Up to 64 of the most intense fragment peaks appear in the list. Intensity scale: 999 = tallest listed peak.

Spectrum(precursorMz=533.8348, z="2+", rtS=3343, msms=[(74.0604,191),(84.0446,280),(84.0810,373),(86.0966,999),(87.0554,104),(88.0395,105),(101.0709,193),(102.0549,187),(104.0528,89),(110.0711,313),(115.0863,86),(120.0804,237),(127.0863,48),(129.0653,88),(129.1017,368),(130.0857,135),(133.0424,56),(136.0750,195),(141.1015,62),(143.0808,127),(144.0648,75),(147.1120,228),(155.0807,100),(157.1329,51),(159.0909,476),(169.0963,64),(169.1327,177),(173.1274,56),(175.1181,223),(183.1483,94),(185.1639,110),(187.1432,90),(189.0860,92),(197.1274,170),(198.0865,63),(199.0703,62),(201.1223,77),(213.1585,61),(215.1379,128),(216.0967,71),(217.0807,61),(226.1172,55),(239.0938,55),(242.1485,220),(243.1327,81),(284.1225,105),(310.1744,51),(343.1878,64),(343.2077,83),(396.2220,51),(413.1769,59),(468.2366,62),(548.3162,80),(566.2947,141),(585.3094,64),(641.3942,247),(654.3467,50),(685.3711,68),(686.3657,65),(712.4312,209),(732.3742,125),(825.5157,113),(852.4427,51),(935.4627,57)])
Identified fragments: y(1) +K = 147.1120 | y(6) = 641.3942 | y(7) +A = 712.4312 | y(8) +I = 825.5157 | b(2) +AA = 143.0808 | b(3) +V = 242.1485 | y(1)-H2O = 129.1017 | y(1)-NH3 = 130.0857 | a(2) = 115.0863 | int(PQGI) = 396.2220 | imm(Q-NH3) = 84.0446 | imm(K-NH3) = 84.0810 | imm(L/I) = 86.0966 | imm(Q) = 101.0709
Possible sequences:
#1 AAVIAPQGIVK (99%)
PTMs: none
Monoisotopic mass: 1065.6546 Da
Cleavages seen: 5 of 10
Precursor neutral mass: 1065.655 Da

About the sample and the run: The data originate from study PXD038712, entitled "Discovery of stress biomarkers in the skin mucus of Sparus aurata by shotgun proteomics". Organism of origin: Sparus aurata. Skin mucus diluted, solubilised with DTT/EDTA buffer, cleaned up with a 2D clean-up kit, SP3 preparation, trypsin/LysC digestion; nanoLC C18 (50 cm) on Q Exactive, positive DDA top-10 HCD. Conditions of this sample: material: skin mucus; treatment: hypoxia. The digestion used trypsin. Tandem mass spectra were obtained on Q Exactive.